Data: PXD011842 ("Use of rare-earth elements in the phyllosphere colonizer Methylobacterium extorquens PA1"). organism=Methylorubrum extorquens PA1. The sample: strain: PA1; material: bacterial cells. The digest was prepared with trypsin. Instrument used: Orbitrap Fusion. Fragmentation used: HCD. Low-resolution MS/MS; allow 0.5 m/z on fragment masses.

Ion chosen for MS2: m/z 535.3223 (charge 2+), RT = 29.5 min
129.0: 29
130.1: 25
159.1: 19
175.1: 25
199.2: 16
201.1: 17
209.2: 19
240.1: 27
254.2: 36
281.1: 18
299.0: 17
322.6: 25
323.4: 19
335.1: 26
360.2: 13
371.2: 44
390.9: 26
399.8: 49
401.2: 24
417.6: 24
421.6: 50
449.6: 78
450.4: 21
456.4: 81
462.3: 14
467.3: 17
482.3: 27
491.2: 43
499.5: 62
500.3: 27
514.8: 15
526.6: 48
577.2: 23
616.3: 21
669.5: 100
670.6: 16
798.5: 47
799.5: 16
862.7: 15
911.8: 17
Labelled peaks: 175.1 = y1, 371.2 = y3, 669.5 = y6, 798.5 = y7, 399.8 = y7(2+), 456.4 = y8(2+), 159.1 = b2, 401.2 = b4, 482.3 = y4-17, 254.2 = b3-18, 499.5 = y4 or y9(2+), 526.6 = prec-18(2+), 670.6 = y6 13C, 799.5 = y7 13C
Ranking:
1. ASLEGLKPVR [almost certain, 99%]
Modifications: none; Calculated mass: 1068.6291 Da; Intensity explained: 48%; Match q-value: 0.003; Protein match: Ribosomal protein L11 methyltransferase (prmA, A0AAX3WGF6); Organism: Methylorubrum extorquens; Residues whose order the peaks leave open: A1-S2, G5-K7, P8-V9